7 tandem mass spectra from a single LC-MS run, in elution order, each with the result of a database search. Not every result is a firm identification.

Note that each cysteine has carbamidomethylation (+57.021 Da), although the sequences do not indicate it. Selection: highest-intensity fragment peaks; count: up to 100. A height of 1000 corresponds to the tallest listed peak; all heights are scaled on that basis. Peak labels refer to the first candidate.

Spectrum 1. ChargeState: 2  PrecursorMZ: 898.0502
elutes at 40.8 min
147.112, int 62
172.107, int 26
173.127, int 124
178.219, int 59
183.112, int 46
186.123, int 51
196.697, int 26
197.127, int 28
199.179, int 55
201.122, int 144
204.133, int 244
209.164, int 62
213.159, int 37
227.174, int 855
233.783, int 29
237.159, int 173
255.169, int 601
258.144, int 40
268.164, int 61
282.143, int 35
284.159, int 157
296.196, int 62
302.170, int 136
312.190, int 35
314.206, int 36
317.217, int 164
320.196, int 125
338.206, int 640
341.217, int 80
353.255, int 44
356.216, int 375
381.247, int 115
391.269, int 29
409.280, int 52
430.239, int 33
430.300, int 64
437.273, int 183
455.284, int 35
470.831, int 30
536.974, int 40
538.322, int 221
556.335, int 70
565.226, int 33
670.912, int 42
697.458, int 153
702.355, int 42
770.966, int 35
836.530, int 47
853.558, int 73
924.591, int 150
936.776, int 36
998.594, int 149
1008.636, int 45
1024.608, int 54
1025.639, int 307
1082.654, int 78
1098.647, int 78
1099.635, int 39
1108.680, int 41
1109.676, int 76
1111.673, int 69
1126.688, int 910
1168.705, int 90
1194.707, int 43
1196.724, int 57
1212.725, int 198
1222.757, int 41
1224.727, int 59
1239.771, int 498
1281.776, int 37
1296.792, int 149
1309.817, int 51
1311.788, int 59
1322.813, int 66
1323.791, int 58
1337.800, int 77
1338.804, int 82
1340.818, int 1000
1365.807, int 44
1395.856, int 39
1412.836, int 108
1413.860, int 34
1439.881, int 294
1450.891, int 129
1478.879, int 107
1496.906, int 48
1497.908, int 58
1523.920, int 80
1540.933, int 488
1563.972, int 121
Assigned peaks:
y(1) +K	147.11
y(2) +G	204.13
y(3) +I	317.22
y(4) +I	430.30
y(7) +PGI	697.46
y(8) +R	853.56
y(9) +A	924.59
y(10) +T	1025.64
y(11) +T	1126.69
y(12) +I	1239.77
y(13) +T	1340.82
y(13)^2	670.91
y(14) +V	1439.88
y(15) +T	1540.93
y(15)^2	770.97
b(2) +[+42.0106]-LV	255.17
b(3) +T	356.22
b(4) +V	455.28
b(5) +T	556.34
b(10)	1098.65
b(13) +PGI	1365.81
b(14) +I	1478.88
y(2)-18	186.12
y(8)-17	836.53
y(11)-18	1108.68
y(13)-18	1322.81
y(13)-17	1323.79
y(15)-17	1523.92
b(2)-18	237.16
b(3)-18	338.21
b(4)-18	437.27
b(5)-18	538.32
a(2)	227.17
a(13)	1337.80
a(14)	1450.89
int. VT-28	173.13
int. VT-18	183.11
int. VT	201.12
int. PGI	268.16
int. TVT-18	284.16
int. VTI-18	296.20
int. TVT	302.17
int. VTI	314.21
int. PGII	381.25
int. TTAR	430.24
a(13)+i	1338.80
Ranked matches:
#1 [+42.0106]-LVTVTITTARPGIIIGK (confidence 0.85)
Precursor error: -6.7 ppm; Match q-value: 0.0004; Source protein: Small ribosomal subunit protein uS3 (rpsC, A5FMZ4); Species: Flavobacterium johnsoniae; Residues the ladder does not order: L1-V2, P11-I13

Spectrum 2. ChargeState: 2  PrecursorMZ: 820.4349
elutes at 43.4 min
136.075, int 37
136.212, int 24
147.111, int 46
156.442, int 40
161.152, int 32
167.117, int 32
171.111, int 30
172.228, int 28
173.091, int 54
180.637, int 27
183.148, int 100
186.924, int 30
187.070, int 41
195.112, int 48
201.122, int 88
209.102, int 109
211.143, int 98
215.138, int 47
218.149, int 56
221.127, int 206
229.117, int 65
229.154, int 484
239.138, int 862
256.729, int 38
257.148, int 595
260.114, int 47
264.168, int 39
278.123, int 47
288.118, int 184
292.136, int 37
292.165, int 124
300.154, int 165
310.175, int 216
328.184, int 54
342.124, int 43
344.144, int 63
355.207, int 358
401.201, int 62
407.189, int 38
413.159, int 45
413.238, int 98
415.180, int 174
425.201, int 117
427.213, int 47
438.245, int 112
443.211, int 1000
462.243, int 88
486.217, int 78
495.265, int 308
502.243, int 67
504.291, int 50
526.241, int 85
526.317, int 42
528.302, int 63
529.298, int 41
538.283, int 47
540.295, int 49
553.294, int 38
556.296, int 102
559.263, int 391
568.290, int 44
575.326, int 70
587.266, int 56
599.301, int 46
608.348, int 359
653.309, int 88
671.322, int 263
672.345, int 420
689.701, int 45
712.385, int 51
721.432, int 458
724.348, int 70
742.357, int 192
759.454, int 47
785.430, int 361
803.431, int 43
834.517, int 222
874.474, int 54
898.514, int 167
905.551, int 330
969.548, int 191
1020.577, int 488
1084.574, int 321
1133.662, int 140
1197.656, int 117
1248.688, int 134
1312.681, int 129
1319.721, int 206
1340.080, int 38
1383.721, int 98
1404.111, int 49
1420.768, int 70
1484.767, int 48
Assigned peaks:
y(1) +K	147.11
y(2) +A	218.15
y(3) +H	355.21
y(4) +M[+15.9949]	502.24
y(5) +G	559.26
y(6) +L	672.35
y(7) +I	785.43
y(8) +I	898.51
y(9) +A	969.55
y(10) +D	1084.57
y(11) +I	1197.66
y(12) +D	1312.68
y(13) +A	1383.72
y(14) +T	1484.77
b(2) +[+42.0106]-IT	257.15
b(3) +A	328.18
b(4) +D	443.21
b(5) +I	556.30
b(6) +D	671.32
b(7) +A	742.36
y(2)-17	201.12
y(4)-64	438.25
y(5)-64	495.27
y(6)-64	608.35
y(7)-64	721.43
y(8)-64	834.52
y(9)-64	905.55
y(10)-64	1020.58
y(11)-64	1133.66
y(12)-64	1248.69
y(13)-64	1319.72
y(14)-64	1420.77
b(2)-18	239.14
b(3)-18	310.18
b(4)-18	425.20
b(5)-18	538.28
b(6)-18	653.31
b(7)-18	724.35
a(2)	229.15
a(5)	528.30
int. LG	171.11
int. TA	173.09
int. AD	187.07
int. HA	209.10
int. DI	229.12
int. TAD	288.12
int. ADI	300.15
int. GM[+15.9949]H	342.12
int. DID	344.14
int. TADI	401.20
int. GM[+15.9949]HA	413.16
int. IDAI	413.24
int. ADID	415.18
Ranked matches:
#1 [+42.0106]-ITADIDAIILGM[+15.9949]HAK (confidence 0.85)
Precursor error: -6.0 ppm; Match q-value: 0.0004; Source protein: Cytoplasmic peptidoglycan synthetase domain protein (Fjoh_0414, A5FMW6); Species: Flavobacterium johnsoniae; Residues the ladder does not order: none

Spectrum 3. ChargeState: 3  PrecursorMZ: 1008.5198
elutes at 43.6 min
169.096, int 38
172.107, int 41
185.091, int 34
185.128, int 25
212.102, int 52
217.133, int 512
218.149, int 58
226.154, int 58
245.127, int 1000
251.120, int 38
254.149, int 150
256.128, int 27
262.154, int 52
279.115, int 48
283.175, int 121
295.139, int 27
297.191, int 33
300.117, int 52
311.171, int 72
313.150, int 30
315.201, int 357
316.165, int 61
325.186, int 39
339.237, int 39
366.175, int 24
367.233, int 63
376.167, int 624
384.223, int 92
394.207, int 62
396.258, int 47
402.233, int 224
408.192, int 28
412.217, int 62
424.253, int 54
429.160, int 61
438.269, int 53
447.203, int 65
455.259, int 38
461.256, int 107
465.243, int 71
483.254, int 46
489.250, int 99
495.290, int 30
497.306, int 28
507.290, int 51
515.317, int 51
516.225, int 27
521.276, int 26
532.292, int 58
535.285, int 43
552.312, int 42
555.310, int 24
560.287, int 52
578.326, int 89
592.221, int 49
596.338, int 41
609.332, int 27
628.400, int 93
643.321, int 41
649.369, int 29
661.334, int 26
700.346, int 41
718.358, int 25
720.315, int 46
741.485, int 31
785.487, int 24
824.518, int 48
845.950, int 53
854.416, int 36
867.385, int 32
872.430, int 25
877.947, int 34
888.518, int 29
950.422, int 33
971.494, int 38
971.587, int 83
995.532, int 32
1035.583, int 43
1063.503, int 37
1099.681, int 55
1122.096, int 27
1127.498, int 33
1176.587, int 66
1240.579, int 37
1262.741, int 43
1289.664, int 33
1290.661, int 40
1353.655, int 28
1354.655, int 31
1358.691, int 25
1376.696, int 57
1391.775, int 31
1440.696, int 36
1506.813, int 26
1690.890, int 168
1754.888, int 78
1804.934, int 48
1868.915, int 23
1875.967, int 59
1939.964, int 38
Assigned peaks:
y(2) +AK	218.15
y(3) +P	315.20
y(4) +S	402.23
y(5) +L	515.32
y(6) +L	628.40
y(7) +I	741.49
y(8) +M[+15.9949]	888.52
y(9) +F	1035.58
y(15)	1754.89
y(15)^2	877.95
y(17) +AN	1939.96
b(2) +PF	245.13
b(3) +M	376.17
b(4) +I	489.25
b(5) +A	560.29
b(6) +T	661.33
b(7) +G	718.36
b(9) +PG	872.43
b(10) +V	971.49
y(3)-18	297.19
y(4)-18	384.22
y(5)-18	497.31
y(8)-64	824.52
y(9)-64	971.59
y(10)-64	1099.68
y(11)-64	1262.74
y(13)-64	1506.81
y(15)-64	1690.89
y(15)-64^2	845.95
y(16)-64	1804.93
y(17)-64	1875.97
b(6)-18	643.32
b(7)-18	700.35
b(9)-18	854.42
a(2)	217.13
a(4)	461.26
a(5)	532.29
int. PA	169.10
int. PS	185.09
int. IA	185.13
int. NP	212.10
int. FM-28	251.12
int. PGV	254.15
int. TGP	256.13
int. FM	279.12
int. PSD	300.12
int. GPGV	311.17
int. TGPG	313.15
int. MIA	316.17
int. PGVI	367.23
int. FM[+15.9949]I	408.19
int. PSDE	429.16
int. PGVIA	438.27
int. FM[+15.9949]IL	521.28
int. PGVIAN	552.31
int. PSDEY	592.22
int. PSDEYK	720.32
Ranked matches:
#1 PFMIATGPGVIANPSDEYKFM[+15.9949]ILLSPAK (confidence 0.99)
Precursor error: -5.7 ppm; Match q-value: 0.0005; Source protein: Branched-chain-amino-acid aminotransferase (Fjoh_4770, A5FAK5); Species: Flavobacterium johnsoniae; Residues the ladder does not order: P1-F2, P8-G9, A12-N13, P14-K19, A27-K28

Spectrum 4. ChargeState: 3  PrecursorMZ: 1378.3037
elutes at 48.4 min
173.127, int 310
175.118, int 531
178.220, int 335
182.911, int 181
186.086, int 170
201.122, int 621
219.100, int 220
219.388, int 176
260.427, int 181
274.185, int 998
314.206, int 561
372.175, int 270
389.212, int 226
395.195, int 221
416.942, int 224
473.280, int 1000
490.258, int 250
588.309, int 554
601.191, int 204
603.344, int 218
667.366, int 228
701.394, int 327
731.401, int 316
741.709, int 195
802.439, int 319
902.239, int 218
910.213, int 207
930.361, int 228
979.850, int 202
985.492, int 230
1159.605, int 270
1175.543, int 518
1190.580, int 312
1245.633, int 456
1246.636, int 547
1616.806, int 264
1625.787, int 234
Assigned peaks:
y(1) +R	175.12
y(4) +NAL	473.28
y(5) +N[+0.9840]	588.31
y(6) +I	701.39
y(10)	1175.54
b(2) +SI	201.12
b(3) +L	314.21
b(6)-18	667.37
a(2)	173.13
int. IEE	372.18
Ranked matches:
#1 SILIEEIATYDENLLDKYM[+15.9949]EDENSISEEEIN[+0.9840]NALR (confidence 0.55)

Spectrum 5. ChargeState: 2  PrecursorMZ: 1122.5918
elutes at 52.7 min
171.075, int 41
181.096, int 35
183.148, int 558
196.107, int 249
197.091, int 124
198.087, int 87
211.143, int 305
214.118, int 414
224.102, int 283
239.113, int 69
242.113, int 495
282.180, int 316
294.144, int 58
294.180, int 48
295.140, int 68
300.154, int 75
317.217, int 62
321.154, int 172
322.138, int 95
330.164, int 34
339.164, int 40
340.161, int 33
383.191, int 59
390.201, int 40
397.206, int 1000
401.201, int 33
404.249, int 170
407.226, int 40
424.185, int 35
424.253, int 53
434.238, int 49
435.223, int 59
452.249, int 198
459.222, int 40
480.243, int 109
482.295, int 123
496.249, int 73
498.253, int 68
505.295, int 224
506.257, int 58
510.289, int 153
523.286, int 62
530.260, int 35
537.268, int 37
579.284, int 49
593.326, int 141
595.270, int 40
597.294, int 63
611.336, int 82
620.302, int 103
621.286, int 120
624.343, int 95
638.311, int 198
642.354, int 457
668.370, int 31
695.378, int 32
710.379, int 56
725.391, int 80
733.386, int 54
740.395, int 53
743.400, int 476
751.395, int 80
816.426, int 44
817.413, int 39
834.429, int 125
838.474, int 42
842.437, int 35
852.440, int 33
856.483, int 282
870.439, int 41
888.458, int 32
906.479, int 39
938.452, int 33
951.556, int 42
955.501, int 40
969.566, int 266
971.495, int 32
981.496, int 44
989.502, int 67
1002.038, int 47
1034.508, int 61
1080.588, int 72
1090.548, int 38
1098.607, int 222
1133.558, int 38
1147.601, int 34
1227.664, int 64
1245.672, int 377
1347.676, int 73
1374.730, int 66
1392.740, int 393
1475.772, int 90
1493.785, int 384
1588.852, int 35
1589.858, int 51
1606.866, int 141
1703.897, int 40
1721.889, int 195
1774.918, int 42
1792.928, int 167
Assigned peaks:
y(3) +GLK	317.22
y(4) +S	404.25
y(5) +T	505.30
y(6) +H	642.35
y(7) +T	743.40
y(8) +L	856.48
y(9) +L	969.57
y(10) +E	1098.61
y(11) +F	1245.67
y(12) +F	1392.74
y(13) +T	1493.79
y(14) +L	1606.87
y(15) +D	1721.89
y(16) +A	1792.93
y(18)^2 +PI	1002.04
b(2) +[+26.0157]-NT	242.11
b(3) +P	339.16
b(4) +I	452.25
b(5) +A	523.29
b(6) +D	638.31
b(7) +L	751.40
b(8) +T	852.44
b(15)^2	870.44
y(6)-18	624.34
y(7)-18	725.39
y(8)-18	838.47
y(9)-18	951.56
y(10)-18	1080.59
y(11)-18	1227.66
y(12)-18	1374.73
y(13)-18	1475.77
y(14)-18	1588.85
y(14)-17	1589.86
y(15)-18	1703.90
y(16)-18	1774.92
y(16)-17^2	888.46
b(2)-18	224.10
b(3)-18	321.15
b(3)-17	322.14
b(4)-18	434.24
b(4)-17	435.22
b(5)-17	506.26
b(6)-18	620.30
b(6)-17	621.29
b(7)-18	733.39
b(8)-18	834.43
b(9)-18	981.50
a(2)	214.12
a(4)	424.25
int. PI-28	183.15
int. PI	211.14
int. TH	239.11
int. PIA	282.18
int. FF	295.14
int. IAD	300.15
int. DLT	330.16
int. THT	340.16
int. FEL	390.20
int. PIAD	397.21
int. ADLT	401.20
int. FFE	424.19
int. PIADL	510.29
int. FFEL	537.27
int. PIADLT	611.34
Ranked matches:
#1 [+26.0157]-NTPIADLTFFELLTHTSGLK (confidence 0.35)

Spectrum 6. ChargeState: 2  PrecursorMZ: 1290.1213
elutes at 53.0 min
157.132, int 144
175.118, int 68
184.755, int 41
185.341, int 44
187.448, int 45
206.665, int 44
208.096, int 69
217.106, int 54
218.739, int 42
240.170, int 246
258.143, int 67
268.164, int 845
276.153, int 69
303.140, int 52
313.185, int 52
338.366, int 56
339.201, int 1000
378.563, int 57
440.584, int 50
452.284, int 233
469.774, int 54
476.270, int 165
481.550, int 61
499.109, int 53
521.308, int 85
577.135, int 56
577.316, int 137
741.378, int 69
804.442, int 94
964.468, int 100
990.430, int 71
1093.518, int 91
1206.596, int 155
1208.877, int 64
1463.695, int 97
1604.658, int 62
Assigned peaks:
y(2) +EK	276.15
y(4) +SL	476.27
y(5) +T	577.32
y(7) +NL	804.44
y(8) +C	964.47
y(9) +E	1093.52
y(10) +L	1206.60
y(12) +EQ	1463.70
b(2) +[+26.0157]-IQ	268.16
b(3) +A	339.20
b(4) +L	452.28
b(7) +SSD	741.38
y(2)-18	258.14
b(5)-18	521.31
a(2)	240.17
int. QAL	313.19
Ranked matches:
#1 [+26.0157]-IQALSSDFDIEQLECNLTSLEK (confidence 0.90)
Precursor error: -7.4 ppm; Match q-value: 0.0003; Source protein: DUF3037 domain-containing protein (Fjoh_2565, A5FGT2); Species: Flavobacterium johnsoniae; Residues the ladder does not order: I1-Q2, S5-D7, F8-I10, E11-Q12, N16-L17, S19-L20, E21-K22

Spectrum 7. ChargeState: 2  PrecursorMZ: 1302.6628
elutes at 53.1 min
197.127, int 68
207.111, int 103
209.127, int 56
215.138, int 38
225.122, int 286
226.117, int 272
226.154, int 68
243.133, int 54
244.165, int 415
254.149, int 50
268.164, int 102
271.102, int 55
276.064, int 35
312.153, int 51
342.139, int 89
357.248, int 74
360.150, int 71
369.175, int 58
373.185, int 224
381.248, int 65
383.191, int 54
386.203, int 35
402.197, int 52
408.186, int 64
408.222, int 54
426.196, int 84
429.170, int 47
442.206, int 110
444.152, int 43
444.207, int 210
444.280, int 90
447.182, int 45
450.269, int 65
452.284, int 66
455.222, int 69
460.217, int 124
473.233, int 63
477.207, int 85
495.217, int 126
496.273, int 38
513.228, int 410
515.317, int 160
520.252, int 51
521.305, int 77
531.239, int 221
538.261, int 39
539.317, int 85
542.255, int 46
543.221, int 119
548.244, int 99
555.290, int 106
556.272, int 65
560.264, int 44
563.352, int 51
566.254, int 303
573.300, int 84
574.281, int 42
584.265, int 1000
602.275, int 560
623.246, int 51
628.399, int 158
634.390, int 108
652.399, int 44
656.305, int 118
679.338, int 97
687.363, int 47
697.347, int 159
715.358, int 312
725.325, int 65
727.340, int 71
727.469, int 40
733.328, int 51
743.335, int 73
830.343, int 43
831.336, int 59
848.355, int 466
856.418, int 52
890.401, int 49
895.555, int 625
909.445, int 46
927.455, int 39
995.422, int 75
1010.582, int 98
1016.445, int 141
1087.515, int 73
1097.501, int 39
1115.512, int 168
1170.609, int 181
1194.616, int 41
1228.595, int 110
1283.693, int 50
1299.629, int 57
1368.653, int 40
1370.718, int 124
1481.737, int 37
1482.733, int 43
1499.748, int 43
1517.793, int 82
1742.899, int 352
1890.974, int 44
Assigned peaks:
y(2) +PK	244.17
y(3) +L	357.25
y(4) +S	444.28
y(5) +A	515.32
y(6) +I	628.40
y(7) +V	727.47
y(9) +PA	895.56
y(10) +D	1010.58
y(11) +C	1170.61
y(12) +I	1283.69
y(13) +S	1370.72
y(14) +F	1517.79
y(16) +PQ	1742.90
b(2) +[+42.0106]-LS	243.13
b(5) +SGG	444.21
b(6) +S	531.24
b(7) +A	602.28
b(8) +L	715.36
y(2)-18	226.15
b(2)-18	225.12
b(3)-18	312.15
b(4)-18	369.18
b(5)-18	426.20
b(6)-18	513.23
b(7)-18	584.27
b(8)-18	697.35
a(2)	215.14
a(7)	574.28
a(8)	687.36
int. PQ	226.12
int. PAV	268.16
int. CD	276.06
int. FPQ	373.19
int. PAVI	381.25
int. DPAV	383.19
int. CDPA	444.15
int. PAVIA	452.28
int. PQFS	460.22
int. FPQF	520.25
int. PAVIAS	539.32
int. PQFSI	573.30
int. PQFSIC	733.33
Ranked matches:
#1 [+42.0106]-LSSGGSALFPQFSICDPAVIASLPK (confidence 0.90)
Precursor error: -7.5 ppm; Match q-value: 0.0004; Source protein: Iron-containing alcohol dehydrogenase (Fjoh_0760, A5FLW9); Species: Flavobacterium johnsoniae; Residues the ladder does not order: L1-S2, S3-G5, P10-Q11, P17-A18, P24-K25

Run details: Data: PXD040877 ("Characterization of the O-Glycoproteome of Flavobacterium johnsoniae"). The sample was taken from Flavobacterium johnsoniae UW101. Recorded for this sample: strain: UW101; material: soluble fraction; extract: SDS-PAGE gel bands, trypsin digest. Peptides were produced with trypsin as the protease. Tandem mass spectra were obtained on Orbitrap Fusion Lumos.